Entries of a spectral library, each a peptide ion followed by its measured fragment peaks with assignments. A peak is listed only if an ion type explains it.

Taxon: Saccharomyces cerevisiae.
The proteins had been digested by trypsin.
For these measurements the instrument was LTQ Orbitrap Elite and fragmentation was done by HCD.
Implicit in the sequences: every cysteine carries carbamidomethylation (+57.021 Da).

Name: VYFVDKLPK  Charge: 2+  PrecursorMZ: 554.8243
136.075 25 imm(Y)
235.144 66 a2
244.165 12 y2
263.138 33 b2
423.757 19 y7(2+)
505.288 41 y8(2+)
699.436 31 y6
846.505 100 y7
Confidence: confident, 98%